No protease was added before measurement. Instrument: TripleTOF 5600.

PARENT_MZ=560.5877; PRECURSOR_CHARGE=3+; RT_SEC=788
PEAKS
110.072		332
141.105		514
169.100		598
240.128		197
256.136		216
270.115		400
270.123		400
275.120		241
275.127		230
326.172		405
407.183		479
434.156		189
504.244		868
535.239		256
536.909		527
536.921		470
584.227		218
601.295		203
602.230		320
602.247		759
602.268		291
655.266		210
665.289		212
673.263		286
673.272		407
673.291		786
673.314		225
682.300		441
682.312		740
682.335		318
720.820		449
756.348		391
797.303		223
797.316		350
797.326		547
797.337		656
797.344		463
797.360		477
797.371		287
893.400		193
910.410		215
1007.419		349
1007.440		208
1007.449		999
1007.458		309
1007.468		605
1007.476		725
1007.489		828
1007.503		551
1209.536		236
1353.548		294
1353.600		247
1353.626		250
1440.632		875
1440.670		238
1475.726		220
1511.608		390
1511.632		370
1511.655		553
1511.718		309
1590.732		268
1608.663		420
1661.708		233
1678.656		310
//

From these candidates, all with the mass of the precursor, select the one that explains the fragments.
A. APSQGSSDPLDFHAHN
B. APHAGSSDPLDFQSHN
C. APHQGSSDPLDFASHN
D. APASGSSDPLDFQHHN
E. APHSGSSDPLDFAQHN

The answer is D. b and y ions matched: 6 for A, 5 for B, 6 for C, 18 for D and 5 for E.

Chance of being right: 0.99
Assigned peaks:
270.123 y2
407.183 y3
535.239 y4
682.300 y5
797.337 y6
910.410 y7
1007.468 y8
504.244 y8^2+
1209.536 y10
1353.600 y12
1440.632 y13
720.820 y13^2+
1511.655 y14
756.348 y14^2+
1608.663 y15
536.909 y15^3+
169.100 b2
240.128 b3
673.272 b8
665.289 y5-NH3
893.400 y7-NH3
1590.732 y15-H2O
655.266 b8-H2O
141.105 a2
326.172 internal-DPL
601.295 internal-PLDFQ
110.072 H immonium